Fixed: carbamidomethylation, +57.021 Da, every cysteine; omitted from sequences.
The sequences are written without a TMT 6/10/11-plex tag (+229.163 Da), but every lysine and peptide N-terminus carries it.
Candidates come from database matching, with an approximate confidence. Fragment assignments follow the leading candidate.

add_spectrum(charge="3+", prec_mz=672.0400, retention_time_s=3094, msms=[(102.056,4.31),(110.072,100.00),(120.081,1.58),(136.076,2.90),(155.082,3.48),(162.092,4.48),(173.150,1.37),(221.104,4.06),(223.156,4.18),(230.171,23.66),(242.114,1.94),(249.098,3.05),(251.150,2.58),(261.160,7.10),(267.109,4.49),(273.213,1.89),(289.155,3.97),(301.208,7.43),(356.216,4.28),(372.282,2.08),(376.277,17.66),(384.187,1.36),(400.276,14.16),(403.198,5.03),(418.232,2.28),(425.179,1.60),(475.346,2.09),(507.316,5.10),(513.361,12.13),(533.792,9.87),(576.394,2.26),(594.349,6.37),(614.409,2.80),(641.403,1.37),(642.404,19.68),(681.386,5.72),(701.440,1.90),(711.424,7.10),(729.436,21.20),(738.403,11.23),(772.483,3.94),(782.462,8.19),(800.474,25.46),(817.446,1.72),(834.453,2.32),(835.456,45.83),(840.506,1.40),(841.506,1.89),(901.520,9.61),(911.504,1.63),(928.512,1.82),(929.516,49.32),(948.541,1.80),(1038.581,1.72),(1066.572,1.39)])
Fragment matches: {"102.056": "immonium E", "110.072": "immonium H", "155.082": "int PG", "223.156": "int HL-CO", "230.171": "cleaved tag", "242.114": "int PGS", "249.098": "int EH-H2O", "251.150": "int HL", "267.109": "int EH", "273.213": "a1", "301.208": "b1", "372.282": "a2", "376.277": "y1", "400.276": "b2", "418.232": "y6++", "425.179": "int SAEH", "507.316": "y2", "513.361": "b3", "533.792": "b8++", "594.349": "y3", "614.409": "a4", "642.404": "b4", "681.386": "y4", "701.440": "a5", "711.424": "b5-H2O", "729.436": "b5", "738.403": "y5", "772.483": "a6", "782.462": "b6-H2O", "800.474": "b6", "817.446": "y6-H2O", "835.456": "y6", "901.520": "a7", "911.504": "b7-H2O", "929.516": "b7", "948.541": "y7", "1038.581": "a8", "1066.572": "b8"}
Best hit: AVLESAEHLPGSSMK (confidence 0.99)
Modifications: only the fixed ones
Elemental formula: C82[13C]8H150N20[15N]2O27S
Calculated monoisotopic mass: 2013.0971 Da
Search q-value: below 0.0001
Protein match: Protein phosphatase 1 regulatory subunit 3A (Ppp1r3a, Q99MR9)
Position in protein: 130-144
Species: Mus musculus

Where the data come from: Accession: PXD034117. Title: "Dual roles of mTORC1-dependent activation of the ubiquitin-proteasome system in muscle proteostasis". The analysed material came from Mus musculus. Digestion was done with trypsin. MS instrument: Q Exactive HF.